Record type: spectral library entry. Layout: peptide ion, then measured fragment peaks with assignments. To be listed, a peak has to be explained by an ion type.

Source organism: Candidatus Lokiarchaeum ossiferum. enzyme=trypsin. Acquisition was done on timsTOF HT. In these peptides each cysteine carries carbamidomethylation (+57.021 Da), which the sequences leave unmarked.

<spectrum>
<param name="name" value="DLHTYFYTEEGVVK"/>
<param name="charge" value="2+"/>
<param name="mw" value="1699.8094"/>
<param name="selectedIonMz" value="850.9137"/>
<mz>842.41 841.91 736.86 366.18 467.23 924.47 1071.53 777.36 612.28 630.29 727.85 1335.65 1234.61 941.42 940.42 1299.55 678.79 402.27 761.40 246.18 602.30 660.35</mz>
<intensity>100 68 58 54 51 44 36 28 21 20 20 16 14 10 10 9 8 8 7 6 6 6</intensity>
<label>"parent-17^2" "parent-18^2" "y12^2" "b3" "b4" "y8" "y9" "b6" "b5-18" "b5" "y12-18^2" "y11" "y10" "b7+i" "b7" "b10" "b11^2" "y4" "y7" "y2" "a5" "y6"</label>
</spectrum>
Match confidence: very high, 99%

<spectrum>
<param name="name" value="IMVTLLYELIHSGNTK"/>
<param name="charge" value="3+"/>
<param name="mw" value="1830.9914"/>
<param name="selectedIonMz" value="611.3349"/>
<mz>794.44 744.91 998.53 694.38 637.85 756.39 643.31 859.96 1161.60 869.49 419.23 506.26 328.22 313.15 981.49 736.39 629.33 980.53 558.33 1274.67 499.76 427.23 581.30 277.15 850.95 362.20 628.84 572.78 1143.57</mz>
<intensity>100 82 76 66 65 55 48 43 35 20 19 17 17 14 14 14 13 13 12 11 10 10 10 9 9 9 9 9 9</intensity>
<label>"y14^2" "y13^2" "y9" "y12^2" "y11^2" "y7" "y6" "y15^2" "y10" "y8" "y4" "y5" "int(TLL)" "y6-18^2" "y9-17" "y13-17^2" "y11-17^2" "y9-18" "b5" "y11" "y9^2" "b4-18" "y10^2" "int(LY)" "y15-18^2" "y3" "y11-18^2" "y10-17^2" "y10-18"</label>
</spectrum>
Match confidence: very high, 99%